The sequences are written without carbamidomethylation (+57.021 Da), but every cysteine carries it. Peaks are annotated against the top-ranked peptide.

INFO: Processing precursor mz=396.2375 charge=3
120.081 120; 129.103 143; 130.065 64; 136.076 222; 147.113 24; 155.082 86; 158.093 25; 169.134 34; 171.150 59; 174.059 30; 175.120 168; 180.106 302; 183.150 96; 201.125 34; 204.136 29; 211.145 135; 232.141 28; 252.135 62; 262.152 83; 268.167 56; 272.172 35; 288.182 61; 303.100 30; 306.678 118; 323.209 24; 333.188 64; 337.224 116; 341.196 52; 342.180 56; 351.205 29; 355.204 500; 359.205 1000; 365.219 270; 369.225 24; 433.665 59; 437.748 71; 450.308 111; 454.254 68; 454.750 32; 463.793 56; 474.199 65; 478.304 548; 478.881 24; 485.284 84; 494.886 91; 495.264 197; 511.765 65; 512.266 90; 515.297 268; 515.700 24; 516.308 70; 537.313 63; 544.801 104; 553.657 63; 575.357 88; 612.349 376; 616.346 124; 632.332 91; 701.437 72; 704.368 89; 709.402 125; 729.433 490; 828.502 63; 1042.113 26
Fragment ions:
175.120  y1 +R
262.152  y2 +S
359.205  y3 +P
180.106  y3 2+
515.297  y5 +GV
612.349  y6 +P
306.678  y6 2+
709.402  y7 +P
355.204  y7 2+
537.313  y11 2+
211.145  b2 +IP
365.219  b4 +PG
478.304  b5 +I
575.357  b6 +P
729.433  b8 +PG
828.502  b9 +V
158.093  y1-NH3
341.196  y3-H2O
342.180  y3-NH3
183.150  a2
337.224  a4
450.308  a5
701.437  a8
155.082  int(PG)
252.135  int(PPG)
268.167  int(PGI)
351.205  int(PPGV)
Peptide: IPPGIPPGVPSR
Match confidence: 0.99
Next best: none found
Modified residues: none
Mass error: +3.1 ppm
Taxon: Homo sapiens
Precursor neutral mass: 1185.691 Da

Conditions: The biological material was derived from Homo sapiens. Enzymatic digestion was performed using trypsin. Fragmentation was carried out by HCD.